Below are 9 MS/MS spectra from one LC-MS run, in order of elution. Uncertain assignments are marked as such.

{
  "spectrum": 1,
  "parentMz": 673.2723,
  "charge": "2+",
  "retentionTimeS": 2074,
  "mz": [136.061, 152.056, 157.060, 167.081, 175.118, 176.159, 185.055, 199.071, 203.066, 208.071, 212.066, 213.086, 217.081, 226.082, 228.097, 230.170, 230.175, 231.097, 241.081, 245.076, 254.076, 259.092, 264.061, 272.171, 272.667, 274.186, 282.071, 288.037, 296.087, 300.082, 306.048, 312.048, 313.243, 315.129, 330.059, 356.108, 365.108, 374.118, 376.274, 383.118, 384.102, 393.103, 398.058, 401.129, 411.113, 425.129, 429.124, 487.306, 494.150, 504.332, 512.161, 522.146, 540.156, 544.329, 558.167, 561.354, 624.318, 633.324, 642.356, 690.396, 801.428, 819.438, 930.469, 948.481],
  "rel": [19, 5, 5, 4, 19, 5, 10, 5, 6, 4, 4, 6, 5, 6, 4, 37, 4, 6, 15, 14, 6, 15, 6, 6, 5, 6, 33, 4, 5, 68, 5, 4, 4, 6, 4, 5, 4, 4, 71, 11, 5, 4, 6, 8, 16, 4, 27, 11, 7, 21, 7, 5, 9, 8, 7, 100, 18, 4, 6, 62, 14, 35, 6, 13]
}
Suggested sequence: none found

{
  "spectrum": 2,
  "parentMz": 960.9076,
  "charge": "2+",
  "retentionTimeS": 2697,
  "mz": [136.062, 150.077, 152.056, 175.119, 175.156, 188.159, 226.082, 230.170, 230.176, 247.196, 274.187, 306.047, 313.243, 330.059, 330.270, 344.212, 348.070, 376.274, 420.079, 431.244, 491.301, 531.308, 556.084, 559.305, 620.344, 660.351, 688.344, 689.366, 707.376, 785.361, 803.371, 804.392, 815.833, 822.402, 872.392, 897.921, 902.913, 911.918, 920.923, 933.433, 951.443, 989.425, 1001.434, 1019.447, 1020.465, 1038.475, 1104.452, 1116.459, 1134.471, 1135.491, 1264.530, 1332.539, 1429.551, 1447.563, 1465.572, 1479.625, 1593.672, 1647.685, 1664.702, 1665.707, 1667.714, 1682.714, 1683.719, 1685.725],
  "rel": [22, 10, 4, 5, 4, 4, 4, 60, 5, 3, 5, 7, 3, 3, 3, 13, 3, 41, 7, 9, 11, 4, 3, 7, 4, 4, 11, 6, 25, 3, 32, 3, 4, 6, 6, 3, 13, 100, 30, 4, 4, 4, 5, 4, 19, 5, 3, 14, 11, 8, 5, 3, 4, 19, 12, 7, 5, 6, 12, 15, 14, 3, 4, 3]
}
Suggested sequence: (tmt)-NSQEDS(ph)EDSEDK(tmt) [very high]
Calculated monoisotopic mass: 1919.8039 Da | Order not fixed by the main ion series: none
Matched peaks: cleaved tag = 230.170; b1 = 344.212; y1 = 376.274; b2 = 431.244; y2 = 491.301; a3 = 531.308; b3 = 559.305; y3 = 620.344; a4 = 660.351; b4 = 688.344; y4-H2O = 689.366; y4 = 707.376; b5-H2O = 785.361; b5 = 803.371; y5-H2O = 804.392; y5 = 822.402; b6-H3PO4 = 872.392; precursor-H3PO4++ = 911.918; y6-H2O = 933.433; y6 = 951.443; b7-H3PO4 = 1001.434; y7-H3PO4 = 1020.465; b8-H3PO4 = 1116.459; y8-H3PO4 = 1135.491; y9-H3PO4 = 1264.530; b10-H3PO4 = 1332.539; b11-H3PO4 = 1447.563; y11-H3PO4 = 1479.625

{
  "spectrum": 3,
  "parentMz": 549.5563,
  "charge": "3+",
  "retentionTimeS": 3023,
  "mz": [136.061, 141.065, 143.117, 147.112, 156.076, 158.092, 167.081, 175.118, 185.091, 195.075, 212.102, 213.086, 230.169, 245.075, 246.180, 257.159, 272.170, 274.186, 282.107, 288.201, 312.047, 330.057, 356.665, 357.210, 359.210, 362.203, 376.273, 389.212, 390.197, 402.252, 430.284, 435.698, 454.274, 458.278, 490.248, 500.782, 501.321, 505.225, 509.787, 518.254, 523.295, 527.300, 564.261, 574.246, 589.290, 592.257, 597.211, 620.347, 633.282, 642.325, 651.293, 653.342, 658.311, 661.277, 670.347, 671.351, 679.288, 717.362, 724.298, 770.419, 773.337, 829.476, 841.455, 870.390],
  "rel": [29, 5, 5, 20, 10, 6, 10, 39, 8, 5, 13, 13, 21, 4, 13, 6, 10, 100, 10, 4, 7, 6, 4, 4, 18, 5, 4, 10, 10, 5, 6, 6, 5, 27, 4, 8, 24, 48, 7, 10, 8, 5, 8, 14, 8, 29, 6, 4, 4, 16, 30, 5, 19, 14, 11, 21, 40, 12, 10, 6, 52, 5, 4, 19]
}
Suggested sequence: (tmt)-C(cam)DSSPDS(ph)AEDVR [very high]
Calculated monoisotopic mass: 1645.6494 Da | Order not fixed by the main ion series: P5-S7
Matched peaks: y1-NH3 = 158.092; int(SP-H2O) = 167.081; y1 = 175.118; int(SP) = 185.091; int(PD) = 213.086; cleaved tag = 230.169; int(ED) = 245.075; y2-NH3 = 257.159; y2 = 274.186; a1 = 362.203; y3 = 389.212; b1 = 390.197; y8-H3PO4++ = 435.698; b2 = 505.225; y4 = 518.254; a3 = 564.261; b3-H2O = 574.246; y5 = 589.290; b3 = 592.257; a4 = 651.293; y6-H3PO4 = 658.311; b4-H2O = 661.277; b4 = 679.288; y7-H3PO4 = 773.337; y8-H3PO4 = 870.390

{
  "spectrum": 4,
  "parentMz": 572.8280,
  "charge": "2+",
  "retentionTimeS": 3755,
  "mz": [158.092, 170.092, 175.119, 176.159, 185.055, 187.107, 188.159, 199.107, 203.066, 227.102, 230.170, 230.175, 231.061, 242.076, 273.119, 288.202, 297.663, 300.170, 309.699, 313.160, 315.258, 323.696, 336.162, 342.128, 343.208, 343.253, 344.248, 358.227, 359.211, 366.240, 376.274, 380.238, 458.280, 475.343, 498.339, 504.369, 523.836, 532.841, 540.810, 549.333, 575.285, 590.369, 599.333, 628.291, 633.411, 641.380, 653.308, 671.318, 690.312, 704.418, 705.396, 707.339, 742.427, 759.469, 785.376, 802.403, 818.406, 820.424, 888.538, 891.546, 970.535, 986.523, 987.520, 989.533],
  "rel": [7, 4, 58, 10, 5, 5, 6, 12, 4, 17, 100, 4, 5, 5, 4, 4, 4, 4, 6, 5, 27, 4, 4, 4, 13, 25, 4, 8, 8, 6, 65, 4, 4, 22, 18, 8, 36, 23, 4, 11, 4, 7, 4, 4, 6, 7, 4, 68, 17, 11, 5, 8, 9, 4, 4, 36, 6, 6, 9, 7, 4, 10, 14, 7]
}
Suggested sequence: (tmt)-LPSNTLDR [low]
Matched peaks: y1-NH3 = 158.092; y1 = 175.119; cleaved tag = 230.170; y2-NH3 = 273.119; a1 = 315.258; b1 = 343.253; int(PSNTLD) = 628.291; b4 = 641.380; b5 = 742.427; y7-NH3 = 785.376; y7 = 802.403; b7 = 970.535

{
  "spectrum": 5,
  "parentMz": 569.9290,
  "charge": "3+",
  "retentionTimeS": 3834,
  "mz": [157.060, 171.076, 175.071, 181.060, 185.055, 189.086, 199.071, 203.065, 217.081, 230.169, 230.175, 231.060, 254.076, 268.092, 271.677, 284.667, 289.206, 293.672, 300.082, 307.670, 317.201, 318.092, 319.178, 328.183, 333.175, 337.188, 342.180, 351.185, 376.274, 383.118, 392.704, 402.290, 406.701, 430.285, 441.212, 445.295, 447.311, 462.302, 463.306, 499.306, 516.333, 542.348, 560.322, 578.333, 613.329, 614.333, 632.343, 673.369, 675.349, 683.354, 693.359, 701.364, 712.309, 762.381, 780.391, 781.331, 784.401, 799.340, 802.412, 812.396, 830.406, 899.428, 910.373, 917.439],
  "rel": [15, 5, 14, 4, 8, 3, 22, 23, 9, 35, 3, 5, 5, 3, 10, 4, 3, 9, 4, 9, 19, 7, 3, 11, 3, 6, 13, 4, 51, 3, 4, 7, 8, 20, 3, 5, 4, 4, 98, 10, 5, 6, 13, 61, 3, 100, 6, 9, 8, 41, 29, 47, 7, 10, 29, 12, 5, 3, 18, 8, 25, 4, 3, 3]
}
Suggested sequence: (tmt)-SLS(ph)DSESDDSK(tmt) [very high]
Calculated monoisotopic mass: 1706.7654 Da | Order not fixed by the main ion series: S3-D4
Matched peaks: int(DS-CO) = 175.071; int(DS-H2O) = 185.055; int(SE-CO) = 189.086; int(SE-H2O) = 199.071; int(DS) = 203.065; int(SE) = 217.081; cleaved tag = 230.169; int(DD) = 231.060; a1 = 289.206; int(SDD-H2O) = 300.082; b1 = 317.201; int(SDD) = 318.092; y1 = 376.274; a2 = 402.290; b2 = 430.285; y2-H2O = 445.295; y2 = 463.306; b3-H3PO4 = 499.306; y3-H2O = 560.322; y3 = 578.333; b4-H3PO4 = 614.333; y4-H2O = 675.349; y4 = 693.359; b5-H3PO4 = 701.364; b4 = 712.309; y5-H2O = 762.381; y5 = 780.391; b5-H2O = 781.331; b5 = 799.340; b6-H3PO4 = 830.406; b6-H2O = 910.373; b7-H3PO4 = 917.439

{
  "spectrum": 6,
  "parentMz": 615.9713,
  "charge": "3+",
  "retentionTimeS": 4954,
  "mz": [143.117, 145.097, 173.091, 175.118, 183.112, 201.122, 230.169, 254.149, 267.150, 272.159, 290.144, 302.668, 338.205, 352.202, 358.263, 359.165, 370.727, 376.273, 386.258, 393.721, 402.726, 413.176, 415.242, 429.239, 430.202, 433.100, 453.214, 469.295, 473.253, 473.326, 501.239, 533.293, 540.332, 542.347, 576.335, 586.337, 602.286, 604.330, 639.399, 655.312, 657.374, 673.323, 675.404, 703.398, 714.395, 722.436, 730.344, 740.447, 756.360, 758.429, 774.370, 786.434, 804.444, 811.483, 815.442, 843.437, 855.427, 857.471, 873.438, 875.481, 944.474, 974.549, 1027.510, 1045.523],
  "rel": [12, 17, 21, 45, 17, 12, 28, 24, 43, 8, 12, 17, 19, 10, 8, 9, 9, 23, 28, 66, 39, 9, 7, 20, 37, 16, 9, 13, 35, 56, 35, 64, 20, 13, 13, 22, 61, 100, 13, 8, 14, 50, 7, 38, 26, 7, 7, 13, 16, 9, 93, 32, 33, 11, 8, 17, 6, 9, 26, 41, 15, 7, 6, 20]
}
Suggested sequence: (tmt)-GVM(ox)AVTAVTATAAS(ph)DR [very high]
Calculated monoisotopic mass: 1844.8906 Da | Order not fixed by the main ion series: G1-V2, T9-S14
Matched peaks: int(TA-CO) = 145.097; int(TA) = 173.091; y1 = 175.118; int(VT-H2O) = 183.112; int(VT) = 201.122; cleaved tag = 230.169; int(AVT-H2O) = 254.149; int(AVT) = 272.159; y2 = 290.144; a2 = 358.263; y3-H3PO4 = 359.165; b2 = 386.258; y4-H3PO4 = 430.202; b3-CH4SO = 469.295; y5-H3PO4 = 501.239; b3 = 533.293; b4-CH4SO = 540.332; a4 = 576.335; y6-H3PO4 = 602.286; b4 = 604.330; b5-CH4SO = 639.399; y7-H3PO4 = 673.323; a5 = 675.404; b5 = 703.398; b6-CH4SO = 740.447; y8-H3PO4 = 774.370; b6-H2O = 786.434; b6 = 804.444; b7-CH4SO = 811.483; b7-H2O = 857.471; y9-H3PO4 = 873.438; b7 = 875.481; y10-H3PO4 = 944.474; b8 = 974.549; y11-H3PO4 = 1045.523

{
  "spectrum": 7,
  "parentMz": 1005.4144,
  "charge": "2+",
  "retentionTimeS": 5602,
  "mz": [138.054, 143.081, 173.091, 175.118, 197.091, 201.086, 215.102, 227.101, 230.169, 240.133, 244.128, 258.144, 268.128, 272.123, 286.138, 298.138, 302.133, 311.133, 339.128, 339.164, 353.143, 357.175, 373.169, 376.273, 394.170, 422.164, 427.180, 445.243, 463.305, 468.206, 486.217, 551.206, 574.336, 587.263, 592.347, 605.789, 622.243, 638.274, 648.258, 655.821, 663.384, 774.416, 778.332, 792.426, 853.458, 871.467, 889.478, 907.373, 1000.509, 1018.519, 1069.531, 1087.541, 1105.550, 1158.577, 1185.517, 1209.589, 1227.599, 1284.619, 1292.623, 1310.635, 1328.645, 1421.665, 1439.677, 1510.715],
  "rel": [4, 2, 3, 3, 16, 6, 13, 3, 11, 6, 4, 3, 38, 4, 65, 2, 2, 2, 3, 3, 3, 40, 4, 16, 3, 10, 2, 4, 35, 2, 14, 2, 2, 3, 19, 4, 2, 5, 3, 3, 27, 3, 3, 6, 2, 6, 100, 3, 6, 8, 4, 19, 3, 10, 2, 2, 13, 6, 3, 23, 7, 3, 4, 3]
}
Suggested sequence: (ac)-ATAAETS(ph)AS(ph)EPEAESK(tmt) [high]; else (ac)-ATAAET(ph)SAS(ph)EPEAESK(tmt) [very low]
The fragments leave the site open.
Calculated monoisotopic mass: 2008.8118 Da | Order not fixed by the main ion series: A1-T2, S7-A8
Matched peaks (top candidate): int(AA) = 143.081; int(TA) = 173.091; b2-H2O = 197.091; int(AE) = 201.086; b2 = 215.102; int(EP) = 227.101; cleaved tag = 230.169; int(TAA) = 244.128; a3 = 258.144; b3-H2O = 268.128; int(AAE) = 272.123; b3 = 286.138; int(PEA) = 298.138; int(AET) = 302.133; b4-H2O = 339.164; b4 = 357.175; int(TAAE) = 373.169; y1 = 376.273; int(EPEA) = 427.180; y2 = 463.305; b5-H2O = 468.206; b5 = 486.217; y3-H2O = 574.336; b6 = 587.263; y3 = 592.347; y4 = 663.384; y5-H2O = 774.416; y12-H3PO4++ = 778.332; y5 = 792.426; y6-H2O = 871.467; y6 = 889.478; y7-H2O = 1000.509; y7 = 1018.519; y8-H3PO4 = 1087.541; y9-H3PO4 = 1158.577; y8 = 1185.517

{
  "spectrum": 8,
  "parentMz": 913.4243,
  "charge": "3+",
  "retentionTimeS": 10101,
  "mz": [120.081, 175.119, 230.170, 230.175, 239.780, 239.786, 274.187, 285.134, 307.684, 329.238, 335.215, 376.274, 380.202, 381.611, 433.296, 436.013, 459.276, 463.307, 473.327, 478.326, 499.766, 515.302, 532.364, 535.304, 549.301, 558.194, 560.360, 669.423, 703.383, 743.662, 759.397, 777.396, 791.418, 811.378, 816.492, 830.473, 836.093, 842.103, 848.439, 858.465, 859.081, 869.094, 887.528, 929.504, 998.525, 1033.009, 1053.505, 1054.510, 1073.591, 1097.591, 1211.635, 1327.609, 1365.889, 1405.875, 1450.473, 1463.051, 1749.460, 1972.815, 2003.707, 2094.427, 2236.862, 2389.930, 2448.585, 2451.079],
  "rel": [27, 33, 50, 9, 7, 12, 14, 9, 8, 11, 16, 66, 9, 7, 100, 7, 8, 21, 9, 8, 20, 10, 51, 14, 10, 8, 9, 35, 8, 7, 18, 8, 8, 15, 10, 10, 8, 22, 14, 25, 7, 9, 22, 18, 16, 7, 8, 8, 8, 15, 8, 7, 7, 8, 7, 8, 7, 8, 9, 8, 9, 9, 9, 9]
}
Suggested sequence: (tmt)-HTFSGVAS(ph)VESSS(ph)GEAFHVGK(tmt) [low]; else (tmt)-HTFSGVAS(ph)VESS(ph)SGEAFHVGK(tmt) [very low]; else (tmt)-HTFSGVAS(ph)VES(ph)SSGEAFHVGK(tmt) [very low]
The fragments leave the site open.
Matched peaks (top candidate): F immonium = 120.081; cleaved tag = 230.170; int(FH) = 285.134; y4++ = 335.215; y1 = 376.274; b5++ = 380.202; y2 = 433.296; b8-H3PO4++ = 499.766; y3 = 532.364; b9-H3PO4++ = 549.301; y4 = 669.423; b5 = 759.397; y5 = 816.492; a6 = 830.473; b6 = 858.465; y6 = 887.528; b7 = 929.504; b8-H3PO4 = 998.525; y8 = 1073.591; b9-H3PO4 = 1097.591; y10 = 1327.609

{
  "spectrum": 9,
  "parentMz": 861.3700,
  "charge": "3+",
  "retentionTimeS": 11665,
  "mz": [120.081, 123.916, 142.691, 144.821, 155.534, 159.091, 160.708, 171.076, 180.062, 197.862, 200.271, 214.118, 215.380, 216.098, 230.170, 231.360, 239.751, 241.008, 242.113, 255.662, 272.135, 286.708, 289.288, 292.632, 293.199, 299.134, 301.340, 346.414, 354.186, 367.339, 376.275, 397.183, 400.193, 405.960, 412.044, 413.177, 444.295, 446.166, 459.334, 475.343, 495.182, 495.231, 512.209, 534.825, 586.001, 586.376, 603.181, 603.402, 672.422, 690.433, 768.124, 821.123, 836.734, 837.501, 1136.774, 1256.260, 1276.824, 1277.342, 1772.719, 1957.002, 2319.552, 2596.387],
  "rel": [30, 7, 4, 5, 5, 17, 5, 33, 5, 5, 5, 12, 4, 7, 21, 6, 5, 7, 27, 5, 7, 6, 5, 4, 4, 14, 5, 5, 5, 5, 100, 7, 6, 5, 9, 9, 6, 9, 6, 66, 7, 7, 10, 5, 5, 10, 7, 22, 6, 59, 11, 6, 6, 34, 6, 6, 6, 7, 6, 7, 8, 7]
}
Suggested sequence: unknown

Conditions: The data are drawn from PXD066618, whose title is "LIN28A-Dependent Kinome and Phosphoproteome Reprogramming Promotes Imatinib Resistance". Sample species: Homo sapiens. Experimental condition: material: cells; medium: IMDM with GlutaMAX and 10% fetal bovine serum; extract: pSer/pThr phosphopeptides (Ti4+-IMAC). For digestion, trypsin was used. The spectra come from Q Exactive Plus, and fragmentation was by HCD.